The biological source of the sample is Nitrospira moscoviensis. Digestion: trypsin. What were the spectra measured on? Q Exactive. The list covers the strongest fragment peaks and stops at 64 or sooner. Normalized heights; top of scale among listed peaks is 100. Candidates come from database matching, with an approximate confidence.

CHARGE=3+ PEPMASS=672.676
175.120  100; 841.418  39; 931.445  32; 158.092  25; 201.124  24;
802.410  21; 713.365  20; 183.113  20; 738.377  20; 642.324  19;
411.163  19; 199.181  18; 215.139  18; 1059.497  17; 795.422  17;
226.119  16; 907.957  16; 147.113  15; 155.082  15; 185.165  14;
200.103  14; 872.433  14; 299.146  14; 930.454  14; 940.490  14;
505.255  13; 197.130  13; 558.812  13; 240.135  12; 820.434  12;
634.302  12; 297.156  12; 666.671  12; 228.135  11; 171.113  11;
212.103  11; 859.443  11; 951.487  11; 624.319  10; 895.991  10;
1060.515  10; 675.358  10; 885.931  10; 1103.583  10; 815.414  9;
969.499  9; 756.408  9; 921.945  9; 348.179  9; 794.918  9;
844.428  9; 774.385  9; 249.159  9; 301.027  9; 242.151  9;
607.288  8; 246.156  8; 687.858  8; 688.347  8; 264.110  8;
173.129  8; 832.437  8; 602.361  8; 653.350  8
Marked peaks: y1 = 175.120, y2 = 246.156, y4 = 505.255, y5 = 634.302, y12++ = 687.858, y13++ = 738.377, y14++ = 794.918, y15++ = 859.443, b2 = 299.146, b5 = 642.324, b6 = 713.365, b7 = 841.418, b8 = 940.490, b15++ = 885.931, y1-NH3 = 158.092, y8-H2O = 930.454, y8-NH3 = 931.445, y9-NH3 = 1059.497, b3-NH3 = 411.163, b5-H2O = 624.319, b6-H2O++ = 348.179, prec-H2O+++ = 666.671, LT-H2O internal = 197.130, AQ internal = 200.103, LT internal = 215.139, QV internal = 228.135, y14++ 13C = 795.422
Possible sequences:
  [Formyl]-NRELTAQVQSAREQMAR [85%]
Chemical formula: C80H138N30O29S
Matched intensity: 54%
Cleavages seen: 11 of 16
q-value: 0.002
Organism: Nitrospira moscoviensis